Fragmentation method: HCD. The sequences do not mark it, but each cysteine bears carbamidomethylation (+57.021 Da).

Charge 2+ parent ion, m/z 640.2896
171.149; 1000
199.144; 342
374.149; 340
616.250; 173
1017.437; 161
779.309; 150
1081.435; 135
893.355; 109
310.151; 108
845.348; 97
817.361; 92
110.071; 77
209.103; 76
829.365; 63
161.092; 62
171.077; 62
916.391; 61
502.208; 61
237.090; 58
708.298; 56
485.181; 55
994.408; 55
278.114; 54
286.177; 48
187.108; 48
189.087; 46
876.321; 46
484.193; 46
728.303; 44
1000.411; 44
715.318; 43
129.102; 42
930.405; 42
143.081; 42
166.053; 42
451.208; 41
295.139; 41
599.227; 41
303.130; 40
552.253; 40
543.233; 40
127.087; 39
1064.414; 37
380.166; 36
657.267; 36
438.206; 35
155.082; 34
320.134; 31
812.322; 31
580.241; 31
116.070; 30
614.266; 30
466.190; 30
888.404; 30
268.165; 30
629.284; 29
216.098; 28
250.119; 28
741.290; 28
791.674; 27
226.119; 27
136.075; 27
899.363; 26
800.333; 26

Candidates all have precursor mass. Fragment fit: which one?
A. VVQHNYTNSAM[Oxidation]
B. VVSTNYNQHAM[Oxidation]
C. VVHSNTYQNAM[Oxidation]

B. Ion types: b and y; matched: 4 for A, 11 for B and 4 for C.

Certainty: 0.99
Peak identities: H immonium = 110.071, Y immonium = 136.075, ST-CO internal = 161.092, y1 = 166.053, ST-H2O internal = 171.077, a2 = 171.149, VS internal = 187.108, ST internal = 189.087, b2 = 199.144, HA internal = 209.103, TN internal = 216.098, y2 = 237.090, NY-CO internal = 250.119, b3-H2O = 268.165, NY internal = 278.114, b3 = 286.177, STN internal = 303.130, y3-CH4SO = 310.151, y3 = 374.149, NQH internal = 380.166, y4-CH4SO = 438.206, STNY internal = 466.190, y4-H2O = 484.193, y4-NH3 = 485.181, y4 = 502.208, YNQH internal = 543.233, y5-CH4SO = 552.253, y5-NH3 = 599.227, y5 = 616.250, y6-CH4SO = 715.318, y6 = 779.309, y7-NH3 = 876.321, y7 = 893.355, y8-CH4SO = 930.405, y8 = 994.408, y9-CH4SO = 1017.437, y9-NH3 = 1064.414, y9 = 1081.435